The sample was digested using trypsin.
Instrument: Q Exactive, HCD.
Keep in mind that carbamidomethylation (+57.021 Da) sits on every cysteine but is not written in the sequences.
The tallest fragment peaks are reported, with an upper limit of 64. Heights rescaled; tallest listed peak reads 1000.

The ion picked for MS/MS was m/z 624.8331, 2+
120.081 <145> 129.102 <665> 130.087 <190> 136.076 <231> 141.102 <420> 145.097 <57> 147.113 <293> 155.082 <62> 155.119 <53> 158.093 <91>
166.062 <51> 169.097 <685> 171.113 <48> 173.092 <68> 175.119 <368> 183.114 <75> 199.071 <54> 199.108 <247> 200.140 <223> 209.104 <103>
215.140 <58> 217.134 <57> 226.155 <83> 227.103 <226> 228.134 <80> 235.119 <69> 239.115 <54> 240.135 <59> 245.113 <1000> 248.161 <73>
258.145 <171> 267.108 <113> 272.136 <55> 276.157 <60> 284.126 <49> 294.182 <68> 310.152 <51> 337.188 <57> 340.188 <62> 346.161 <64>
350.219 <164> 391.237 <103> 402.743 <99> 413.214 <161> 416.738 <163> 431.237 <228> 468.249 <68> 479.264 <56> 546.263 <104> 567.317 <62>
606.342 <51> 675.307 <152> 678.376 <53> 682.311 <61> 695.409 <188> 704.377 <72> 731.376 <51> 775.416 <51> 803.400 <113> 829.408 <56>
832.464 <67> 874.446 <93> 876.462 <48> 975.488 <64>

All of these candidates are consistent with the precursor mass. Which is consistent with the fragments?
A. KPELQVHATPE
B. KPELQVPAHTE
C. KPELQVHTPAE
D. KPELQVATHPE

Option A, KPELQVHATPE.

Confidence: 99%
Marked peaks: 245.113 y2, 346.161 y3, 226.155 b2, 695.409 b6, 832.464 b7, 416.738 b7 2+, 227.103 y2-H2O, 876.462 y8-H2O, 337.188 b3-H2O, 678.376 b6-NH3, 310.152 int(HAT), 340.188 int(PEL), 468.249 int(PELQ), 567.317 int(PELQV), 704.377 int(PELQVH)